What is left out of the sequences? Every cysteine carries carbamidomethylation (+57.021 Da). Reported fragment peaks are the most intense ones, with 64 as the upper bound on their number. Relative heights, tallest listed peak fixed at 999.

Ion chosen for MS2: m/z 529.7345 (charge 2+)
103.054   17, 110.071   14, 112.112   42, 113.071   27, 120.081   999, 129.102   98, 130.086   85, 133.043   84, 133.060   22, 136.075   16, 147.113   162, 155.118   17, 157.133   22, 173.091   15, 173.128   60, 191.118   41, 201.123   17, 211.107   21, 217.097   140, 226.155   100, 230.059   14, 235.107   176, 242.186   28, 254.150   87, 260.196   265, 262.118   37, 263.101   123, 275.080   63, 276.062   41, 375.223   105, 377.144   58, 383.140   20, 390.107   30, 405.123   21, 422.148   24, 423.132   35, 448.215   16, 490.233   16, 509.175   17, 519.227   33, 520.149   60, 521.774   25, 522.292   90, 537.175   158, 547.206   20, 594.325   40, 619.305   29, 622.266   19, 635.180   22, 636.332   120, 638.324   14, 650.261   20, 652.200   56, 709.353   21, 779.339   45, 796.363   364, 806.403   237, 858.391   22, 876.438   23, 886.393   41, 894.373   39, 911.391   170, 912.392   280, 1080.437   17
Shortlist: {"FDCNFDLK": 0.99}
Chemical formula: C47H67N11O15S
Error: +0.5 ppm
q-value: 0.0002
Measured neutral mass: 1057.454 Da
Residues whose order the peaks leave open: none
Marked peaks:
m/z 120.081: immonium F
m/z 129.102: y_1-H2O
m/z 130.086: y_1-NH3
m/z 133.043: immonium C(cam)
m/z 147.113: y_1
m/z 235.107: a_2
m/z 242.186: y_2-H2O
m/z 260.196: y_2
m/z 262.118: int NF
m/z 263.101: b_2
m/z 275.080: int CN
m/z 276.062: int DC
m/z 375.223: y_3
m/z 377.144: int NFD
m/z 390.107: int DCN
m/z 405.123: b_3-H2O
m/z 422.148: int CNF
m/z 423.132: b_3
m/z 520.149: b_4-NH3
m/z 522.292: y_4
m/z 537.175: b_4
m/z 619.305: y_5-NH3
m/z 636.332: y_5
m/z 779.339: y_6-NH3
m/z 796.363: y_6
m/z 911.391: y_7

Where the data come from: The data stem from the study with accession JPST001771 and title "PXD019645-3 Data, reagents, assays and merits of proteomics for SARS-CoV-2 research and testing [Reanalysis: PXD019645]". Recorded for this sample: material: cells. Peptides were produced with trypsin as the protease. The instrument in this experiment was Orbitrap Fusion Lumos.